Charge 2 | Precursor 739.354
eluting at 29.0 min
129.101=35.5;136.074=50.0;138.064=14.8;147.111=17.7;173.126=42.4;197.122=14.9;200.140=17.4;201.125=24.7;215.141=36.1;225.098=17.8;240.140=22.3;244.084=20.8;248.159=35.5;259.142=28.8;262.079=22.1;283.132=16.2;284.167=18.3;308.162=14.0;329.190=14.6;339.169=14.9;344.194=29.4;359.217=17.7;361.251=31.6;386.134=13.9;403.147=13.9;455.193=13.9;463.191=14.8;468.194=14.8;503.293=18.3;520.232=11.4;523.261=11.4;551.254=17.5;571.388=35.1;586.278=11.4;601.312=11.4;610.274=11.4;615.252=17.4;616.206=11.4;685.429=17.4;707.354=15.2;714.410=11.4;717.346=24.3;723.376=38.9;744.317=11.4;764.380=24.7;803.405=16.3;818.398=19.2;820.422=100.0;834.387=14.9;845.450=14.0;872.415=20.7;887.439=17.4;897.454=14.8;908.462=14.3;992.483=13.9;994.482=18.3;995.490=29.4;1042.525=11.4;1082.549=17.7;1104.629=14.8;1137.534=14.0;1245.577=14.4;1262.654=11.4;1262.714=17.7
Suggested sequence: ELENM(ox)C(cam)NPIITK (prob. 99%)
Chemical formula: C61H104N16O22S2; Calculated monoisotopic mass: 1476.6953 Da; Precursor neutral mass: 1476.693 Da
Ions assigned: y1-H2O 129.101; y1 147.111; a2 215.141; y2 248.159; y3 361.251; y5 571.388; b5-H2O 615.252; y6 685.429; precursor-CH4SO 2+ 707.354; y7 845.450; y8 992.483; y9-CH4SO 1042.525

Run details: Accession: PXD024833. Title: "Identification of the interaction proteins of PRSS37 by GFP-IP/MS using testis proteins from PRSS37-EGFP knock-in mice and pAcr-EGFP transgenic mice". Derived from Mus musculus. The study seeks interaction partners of the testis serine protease PRSS37. GFP immunoprecipitations from testis lysates of PRSS37-EGFP knock-in heterozygous mice (three) were compared with those from pAcr-EGFP transgenic mice (three), which served as negative controls for nonspecific binding to anti-GFP beads. Experimental condition: material: testis; genotype: PRSS37-EGFP knock-in heterozygous; extract: anti-GFP immunoprecipitation. Protease used: trypsin. The experiment used TripleTOF 5600 as its mass spectrometer.